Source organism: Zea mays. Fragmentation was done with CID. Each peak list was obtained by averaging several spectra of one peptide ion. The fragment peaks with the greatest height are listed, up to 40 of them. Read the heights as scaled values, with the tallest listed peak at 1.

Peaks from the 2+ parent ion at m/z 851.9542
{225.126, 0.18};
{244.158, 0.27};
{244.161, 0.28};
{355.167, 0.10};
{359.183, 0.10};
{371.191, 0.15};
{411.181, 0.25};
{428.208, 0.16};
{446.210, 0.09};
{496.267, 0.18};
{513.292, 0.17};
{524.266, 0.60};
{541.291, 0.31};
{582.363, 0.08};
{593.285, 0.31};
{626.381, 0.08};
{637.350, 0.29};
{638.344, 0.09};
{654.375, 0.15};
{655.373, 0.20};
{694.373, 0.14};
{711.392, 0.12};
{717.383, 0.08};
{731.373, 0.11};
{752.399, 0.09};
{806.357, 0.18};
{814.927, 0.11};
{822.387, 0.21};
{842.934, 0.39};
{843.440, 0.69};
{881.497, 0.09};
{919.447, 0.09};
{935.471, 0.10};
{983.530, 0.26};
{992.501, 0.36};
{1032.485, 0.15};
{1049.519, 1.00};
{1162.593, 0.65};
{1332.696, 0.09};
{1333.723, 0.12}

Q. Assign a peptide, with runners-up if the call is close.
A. QLEGLLGGLTQFSDPK [99%]

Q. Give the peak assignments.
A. 1049.519 [y10], 843.440 [prec-H2O++ iso1], 1162.593 [y11], 524.266 [b5-NH3], 842.934 [prec-H2O++], 992.501 [y9], 541.291 [b5], 593.285 [y5], 637.350 [b6-NH3], 244.161 [y2], 411.181 [b4-NH3], 822.387 [y7], 513.292 [a5], 428.208 [b4], 371.191 [b3], 1032.485 [y10-NH3], 654.375 [b6], 694.373 [b7-NH3], 711.392 [b7], 731.373 [y14++], 935.471 [y8], 359.183 [y3], 1332.696 [y13], 881.497 [b9], 638.344 [y12++], 626.381 [a6]

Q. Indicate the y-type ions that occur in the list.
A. y2, y3, y5, y7, y8, y9, y10, y11, y12, y13 and y14.

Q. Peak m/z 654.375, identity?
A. That peak, m/z 654.375, is b6: the first 6 residues (QLEGLL), charge 1+.

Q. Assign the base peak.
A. At m/z 1049.519 the ion is y10, which denotes the last 10 residues (GGLTQFSDPK), charge 1+.

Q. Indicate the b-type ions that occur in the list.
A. b3, b4, b5, b6, b7 and b9.